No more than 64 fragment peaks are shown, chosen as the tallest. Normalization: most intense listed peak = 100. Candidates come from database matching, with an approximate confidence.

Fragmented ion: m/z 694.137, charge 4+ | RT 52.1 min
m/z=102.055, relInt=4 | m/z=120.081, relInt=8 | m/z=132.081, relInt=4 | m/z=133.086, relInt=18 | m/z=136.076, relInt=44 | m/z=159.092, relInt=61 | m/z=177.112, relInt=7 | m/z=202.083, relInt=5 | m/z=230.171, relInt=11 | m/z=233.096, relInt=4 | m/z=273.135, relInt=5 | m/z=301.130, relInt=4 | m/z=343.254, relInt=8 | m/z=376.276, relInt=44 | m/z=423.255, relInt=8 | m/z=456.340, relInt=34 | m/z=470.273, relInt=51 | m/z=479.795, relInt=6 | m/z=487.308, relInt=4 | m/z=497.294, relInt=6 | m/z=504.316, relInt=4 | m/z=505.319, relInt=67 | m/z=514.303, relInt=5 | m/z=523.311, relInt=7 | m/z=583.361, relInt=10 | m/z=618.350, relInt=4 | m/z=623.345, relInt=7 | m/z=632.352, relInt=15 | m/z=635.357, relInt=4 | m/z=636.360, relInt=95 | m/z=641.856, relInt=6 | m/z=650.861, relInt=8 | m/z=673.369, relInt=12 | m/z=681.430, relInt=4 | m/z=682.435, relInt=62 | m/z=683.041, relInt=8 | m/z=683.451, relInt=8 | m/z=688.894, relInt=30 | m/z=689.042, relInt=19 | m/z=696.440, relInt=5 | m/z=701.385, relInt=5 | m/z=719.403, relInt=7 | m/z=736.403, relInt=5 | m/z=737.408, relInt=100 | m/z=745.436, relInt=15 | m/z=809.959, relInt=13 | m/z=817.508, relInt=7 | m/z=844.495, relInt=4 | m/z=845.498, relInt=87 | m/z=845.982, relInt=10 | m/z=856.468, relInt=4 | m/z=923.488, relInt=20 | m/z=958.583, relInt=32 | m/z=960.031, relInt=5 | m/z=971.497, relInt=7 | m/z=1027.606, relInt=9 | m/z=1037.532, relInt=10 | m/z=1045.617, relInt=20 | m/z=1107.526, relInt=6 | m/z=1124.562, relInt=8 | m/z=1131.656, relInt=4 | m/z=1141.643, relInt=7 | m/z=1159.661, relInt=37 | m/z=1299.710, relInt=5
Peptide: [+229.1629]-K[+229.1629]DGSASGTTLLEALDC[+57.0215]ILPPTR - strong
Mods: a TMT 6/10/11-plex tag on the N-terminus, a TMT 6/10/11-plex tag on K1 and carbamidomethylation on C16
Intensity explained: 15%
Order taken from the database: K1-T9, A13-L14, P19-R22
Annotation:
102.06  imm. E
230.17  tag ion
470.27  y4
583.36  y5
623.35  b9-H2O++
632.35  b9++
688.89  b10++
696.44  y6
745.44  b11++
809.96  b12++
856.47  y7
971.50  y8

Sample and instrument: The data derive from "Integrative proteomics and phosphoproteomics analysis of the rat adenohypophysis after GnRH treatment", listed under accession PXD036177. Taxonomy: Rattus norvegicus. Experimental condition: material: adenohypophysis; multiplexed conditions: negative control and GnRH (gonadorelin) treated. The peptides result from digestion with trypsin. Run on Q Exactive HF, fragmented with HCD.